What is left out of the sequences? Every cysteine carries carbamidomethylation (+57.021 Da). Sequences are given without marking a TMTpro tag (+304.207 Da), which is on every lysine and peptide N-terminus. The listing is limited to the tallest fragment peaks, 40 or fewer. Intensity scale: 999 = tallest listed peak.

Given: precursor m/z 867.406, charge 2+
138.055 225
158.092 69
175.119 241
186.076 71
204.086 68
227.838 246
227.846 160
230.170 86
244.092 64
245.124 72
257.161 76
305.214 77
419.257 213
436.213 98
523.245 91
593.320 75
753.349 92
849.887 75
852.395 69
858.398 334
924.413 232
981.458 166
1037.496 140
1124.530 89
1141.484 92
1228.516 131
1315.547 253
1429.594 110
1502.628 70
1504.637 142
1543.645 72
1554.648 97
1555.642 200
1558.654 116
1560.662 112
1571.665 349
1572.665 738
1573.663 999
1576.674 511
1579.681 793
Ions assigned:
- y1, 175.12
- y4, 436.21
- y5, 523.25
- y11, 981.46
- y12, 1141.48
- y13, 1228.52
- y14, 1315.55
- b1, 419.26
- b3, 593.32
- b4, 753.35
- b7, 924.41
- b8, 1037.50
- b9, 1124.53
- y1-NH3, 158.09
- y2-NH3, 245.12
- precursor-H2O++, 858.40
- intact tag, 305.21
Match: NSSCGGGISSSSSSR (prob. 0.99)
Monoisotopic mass: 1732.7971 Da | Share of listed intensity explained: 31% | Bonds covered: 10 of 14 | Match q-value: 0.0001 | Protein match: Oxysterol-binding protein-related protein 11 (OSBPL11, Q9BXB4) | Position in protein: 31-45 | Taxon: Homo sapiens | Measured neutral mass: 1732.797 Da

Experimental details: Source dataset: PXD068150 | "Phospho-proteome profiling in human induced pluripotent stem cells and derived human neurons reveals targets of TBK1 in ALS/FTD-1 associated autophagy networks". The sample is from Homo sapiens. Conditions of this sample: method: TMTpro 18-plex, Orbitrap HCD MS2. Digested with trypsin. Which fragmentation method? HCD.